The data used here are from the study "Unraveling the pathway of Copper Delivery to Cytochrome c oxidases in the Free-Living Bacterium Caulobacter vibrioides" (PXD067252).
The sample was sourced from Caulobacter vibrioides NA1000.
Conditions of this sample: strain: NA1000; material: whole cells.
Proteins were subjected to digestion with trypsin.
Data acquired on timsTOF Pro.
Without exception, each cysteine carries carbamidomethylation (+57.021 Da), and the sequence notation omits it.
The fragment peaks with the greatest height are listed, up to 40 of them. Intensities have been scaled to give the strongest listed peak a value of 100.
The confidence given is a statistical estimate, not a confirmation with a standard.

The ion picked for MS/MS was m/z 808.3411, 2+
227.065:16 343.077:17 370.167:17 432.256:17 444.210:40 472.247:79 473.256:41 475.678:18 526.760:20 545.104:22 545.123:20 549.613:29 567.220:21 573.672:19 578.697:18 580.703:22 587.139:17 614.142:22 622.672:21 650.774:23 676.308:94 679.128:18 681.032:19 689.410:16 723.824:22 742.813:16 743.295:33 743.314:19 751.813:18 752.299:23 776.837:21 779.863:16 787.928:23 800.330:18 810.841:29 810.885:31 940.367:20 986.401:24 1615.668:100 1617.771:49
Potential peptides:
1) IQDSGEM(+15.99)YGM(+15.99)PEAR, probability 90%
Modified residues: oxidation on M7 and oxidation on M10; Elemental formula: C65H102N18O26S2; Precursor mass error: +1.4 ppm; Matched intensity: 37%; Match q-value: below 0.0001; Species: Caulobacter vibrioides
Peak assignments:
y4	472.247
y6	676.308
y8	986.401
y13++	751.813
b4	444.210
b8	940.367
y13-NH3++	743.295
precursor	1615.668